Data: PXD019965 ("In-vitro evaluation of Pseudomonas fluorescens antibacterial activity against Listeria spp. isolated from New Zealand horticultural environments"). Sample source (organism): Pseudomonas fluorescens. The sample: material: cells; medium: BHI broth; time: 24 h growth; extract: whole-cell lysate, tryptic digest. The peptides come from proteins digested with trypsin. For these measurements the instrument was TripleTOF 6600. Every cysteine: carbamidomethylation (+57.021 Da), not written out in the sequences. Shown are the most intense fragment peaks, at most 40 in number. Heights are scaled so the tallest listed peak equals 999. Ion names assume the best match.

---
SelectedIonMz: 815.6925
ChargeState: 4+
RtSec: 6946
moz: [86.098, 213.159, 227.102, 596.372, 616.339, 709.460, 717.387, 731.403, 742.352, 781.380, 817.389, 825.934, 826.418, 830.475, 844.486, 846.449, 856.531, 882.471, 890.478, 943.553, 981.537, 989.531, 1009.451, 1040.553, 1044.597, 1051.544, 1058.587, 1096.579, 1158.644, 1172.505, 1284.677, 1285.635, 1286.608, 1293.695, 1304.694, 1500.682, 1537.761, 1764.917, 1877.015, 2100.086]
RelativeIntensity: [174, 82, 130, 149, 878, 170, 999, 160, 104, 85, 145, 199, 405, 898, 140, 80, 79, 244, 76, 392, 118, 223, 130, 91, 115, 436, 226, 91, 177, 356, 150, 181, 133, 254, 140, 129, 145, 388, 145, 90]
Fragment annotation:
731.403  y6
844.486  y7 +L
981.537  y8 +H
1293.695  y11 +PTN
1537.761  y13 +DE
825.934  y14(2+) +L
882.471  y15(2+) +L
1877.015  y16 +L
213.159  b2 +VL
596.372  b6
709.460  b7 +L
856.531  b8 +F
943.553  b9 +S
1058.587  b10 +D
1284.677  b12 +PE
86.098  imm L/I
Match: VLLAQALFSDPEVLLLDEPTNHLDINTIR
Chance of being right: 0.99
Modifications: none
Elemental formula: C147H239N37O46
Calculated monoisotopic mass: 3258.7500 Da
Error: -2.8 ppm
Backbone bonds with an ion: 15 of 28
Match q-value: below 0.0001
Observed mass: 3258.741 Da